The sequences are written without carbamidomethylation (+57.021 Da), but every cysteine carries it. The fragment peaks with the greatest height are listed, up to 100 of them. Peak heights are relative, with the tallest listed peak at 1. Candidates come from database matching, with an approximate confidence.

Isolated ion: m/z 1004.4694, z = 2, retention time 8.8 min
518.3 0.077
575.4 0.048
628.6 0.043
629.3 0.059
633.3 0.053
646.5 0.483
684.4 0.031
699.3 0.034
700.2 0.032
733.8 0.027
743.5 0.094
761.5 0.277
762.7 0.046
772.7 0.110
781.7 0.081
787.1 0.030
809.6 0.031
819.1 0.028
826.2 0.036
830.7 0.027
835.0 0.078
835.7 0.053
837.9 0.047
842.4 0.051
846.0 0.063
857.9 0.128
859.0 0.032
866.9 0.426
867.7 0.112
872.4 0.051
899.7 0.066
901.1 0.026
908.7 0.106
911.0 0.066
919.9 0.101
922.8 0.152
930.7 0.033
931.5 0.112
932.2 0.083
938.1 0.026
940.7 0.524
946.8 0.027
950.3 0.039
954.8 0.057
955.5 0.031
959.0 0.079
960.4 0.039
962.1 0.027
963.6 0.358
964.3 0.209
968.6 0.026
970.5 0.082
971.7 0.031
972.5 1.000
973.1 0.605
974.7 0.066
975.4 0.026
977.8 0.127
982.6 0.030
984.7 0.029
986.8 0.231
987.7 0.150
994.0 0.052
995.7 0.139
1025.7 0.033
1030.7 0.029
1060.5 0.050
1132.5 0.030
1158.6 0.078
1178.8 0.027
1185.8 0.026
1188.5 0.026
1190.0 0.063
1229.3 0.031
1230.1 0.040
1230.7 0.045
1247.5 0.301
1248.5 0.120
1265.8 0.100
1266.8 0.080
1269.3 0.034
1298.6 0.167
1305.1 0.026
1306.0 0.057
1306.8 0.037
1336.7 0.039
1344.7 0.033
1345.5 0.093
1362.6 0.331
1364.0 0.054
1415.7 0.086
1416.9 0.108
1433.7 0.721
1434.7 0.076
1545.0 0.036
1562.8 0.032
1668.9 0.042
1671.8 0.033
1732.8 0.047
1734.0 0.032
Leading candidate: VAM[+15.9949]EKPASTNSDDVRDEK
Probability correct: 99%
Chemical formula: C80H134N24O34S
Calculated monoisotopic mass: 2006.9215 Da
Explained intensity: 42%
Backbone bonds with an ion: 11 of 17
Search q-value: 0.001
Precursor neutral mass: 2006.924 Da
Termini: one end was not made by the enzyme
Fragment assignments: 646.5: y5, 761.5: y6, 963.6: y8, 1265.8: y11, 1336.7: y12, 1433.7: y13, 781.7: y14++, 919.9: y16++, 575.4: b5, 743.5: b7, 931.5: b9, 1132.5: b11, 1247.5: b12, 1362.6: b13, 1732.8: b16, 866.9: b16++, 629.3: y5-NH3, 1060.5: y9-NH3, 1415.7: y13-H2O, 772.7: y14-H2O++, 1230.7: b12-NH3, 1344.7: b13-H2O, 1345.5: b13-NH3, 995.7: precursor-H2O++, 762.7: y6 13C, 1248.5: b12 13C, 1266.8: y11 13C, 1434.7: y13 13C

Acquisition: Source species: Homo sapiens. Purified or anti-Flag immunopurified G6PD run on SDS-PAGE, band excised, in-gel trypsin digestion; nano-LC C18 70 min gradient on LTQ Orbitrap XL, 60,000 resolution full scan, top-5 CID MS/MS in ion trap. Sample conditions: strain: HEK293T; material: Flag-immunopurified G6PD from cells; genotype: G6PD site-specific acetyl-lysine K89; extract: in-gel trypsin digest of G6PD band. Protein cleavage by trypsin. Which fragmentation method? CID. Expect fragment mass errors of up to 0.5 m/z.